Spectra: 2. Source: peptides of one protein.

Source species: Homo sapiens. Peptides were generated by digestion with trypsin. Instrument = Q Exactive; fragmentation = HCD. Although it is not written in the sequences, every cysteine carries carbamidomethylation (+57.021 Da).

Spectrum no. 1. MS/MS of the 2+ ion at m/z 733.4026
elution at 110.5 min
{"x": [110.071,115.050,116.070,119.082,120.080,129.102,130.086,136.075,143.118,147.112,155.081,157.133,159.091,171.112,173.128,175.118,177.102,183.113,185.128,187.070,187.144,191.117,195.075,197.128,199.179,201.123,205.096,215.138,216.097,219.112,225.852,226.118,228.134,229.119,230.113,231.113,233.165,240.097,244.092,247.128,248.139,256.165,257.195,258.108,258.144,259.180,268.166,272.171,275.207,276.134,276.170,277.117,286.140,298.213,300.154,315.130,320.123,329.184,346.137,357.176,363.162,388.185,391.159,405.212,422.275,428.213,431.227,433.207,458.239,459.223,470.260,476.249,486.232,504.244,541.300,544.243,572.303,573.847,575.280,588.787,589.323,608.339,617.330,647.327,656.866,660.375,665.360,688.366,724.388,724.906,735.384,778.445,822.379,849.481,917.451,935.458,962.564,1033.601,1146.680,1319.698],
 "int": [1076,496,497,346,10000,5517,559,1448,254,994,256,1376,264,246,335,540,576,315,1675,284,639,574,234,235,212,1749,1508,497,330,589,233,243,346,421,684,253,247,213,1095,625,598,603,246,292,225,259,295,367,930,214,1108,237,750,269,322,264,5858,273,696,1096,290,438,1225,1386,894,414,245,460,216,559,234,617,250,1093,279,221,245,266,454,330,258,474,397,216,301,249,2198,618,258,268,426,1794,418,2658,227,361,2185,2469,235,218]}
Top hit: FGDIALAIGGEFKK (prob. 0.99)
Interpreted peaks: 120.08 immonium F, 320.12 b3, 129.10 y1-H2O, 849.48 y8, 1033.60 y10, 665.36 y6, 962.56 y9, 778.45 y7, 201.12 int DI-CO, 185.13 int IA, 205.10 b2, 405.21 a4, 157.13 int IA-CO, 391.16 int GGEF, 276.17 int FK, 357.18 int GDIA, 244.09 int GGE, 504.24 b5, 147.11 y1, 275.21 y2, 422.28 y3, 286.14 int GDI, 688.37 b7, 476.25 a5, 256.17 int ALA, 177.10 a2, 130.09 y1-NH3, 115.05 int GG, 608.34 y5, 433.21 b4, 229.12 int DI, 617.33 b6, 228.13 int IGG, 300.15 int DIA, 187.07 int GE, 298.21 int IAL, 573.85 y11²⁺, 143.12 int IG-CO, 486.23 b5-H2O, 171.11 int IG, 257.20 y2-H2O, 277.12 int EF, 1146.68 y11, 1319.70 b13

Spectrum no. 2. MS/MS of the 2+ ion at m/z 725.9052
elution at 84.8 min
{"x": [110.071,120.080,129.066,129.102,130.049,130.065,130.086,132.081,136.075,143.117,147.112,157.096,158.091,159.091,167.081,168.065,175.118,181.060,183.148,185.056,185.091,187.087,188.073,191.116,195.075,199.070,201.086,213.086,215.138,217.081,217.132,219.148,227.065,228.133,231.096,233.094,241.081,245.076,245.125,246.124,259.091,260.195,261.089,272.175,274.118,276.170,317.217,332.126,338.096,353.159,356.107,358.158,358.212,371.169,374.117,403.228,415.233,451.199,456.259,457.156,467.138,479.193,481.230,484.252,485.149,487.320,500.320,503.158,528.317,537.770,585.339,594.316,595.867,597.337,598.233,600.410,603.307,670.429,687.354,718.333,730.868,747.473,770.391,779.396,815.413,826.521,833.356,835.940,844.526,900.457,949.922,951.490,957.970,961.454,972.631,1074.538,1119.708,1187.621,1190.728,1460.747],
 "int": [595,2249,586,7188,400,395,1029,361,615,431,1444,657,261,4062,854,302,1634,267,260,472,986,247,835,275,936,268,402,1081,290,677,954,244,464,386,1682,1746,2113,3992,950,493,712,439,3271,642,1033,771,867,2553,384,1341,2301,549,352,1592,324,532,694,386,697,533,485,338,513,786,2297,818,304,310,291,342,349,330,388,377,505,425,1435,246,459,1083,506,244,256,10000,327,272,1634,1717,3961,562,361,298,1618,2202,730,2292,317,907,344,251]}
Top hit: MEAFKPFLGIGLK (prob. 0.99)
Interpreted peaks: 129.10 y1-H2O, 844.53 y8, 261.09 b2, 332.13 b3, 120.08 immonium F, 233.09 a2, 147.11 y1, 130.09 y1-NH3, 317.22 y3, 487.32 y5, 415.23 int PFLG, 260.20 y2, 600.41 y6, 595.87 y11²⁺, 228.13 int GIG, 451.20 a4, 358.21 int PFL, 585.34 int PFLGIG, 1190.73 y11, 479.19 b4, 528.32 int PFLGI, 747.47 y7

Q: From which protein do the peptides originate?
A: Importin subunit beta-1 (KPNB1, Q14974).

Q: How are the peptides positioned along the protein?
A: MEAFKPFLGIGLK (647-659), FGDIALAIGGEFKK (717-730).

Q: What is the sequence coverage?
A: The covered part amounts to 27 of 876 residues (3%).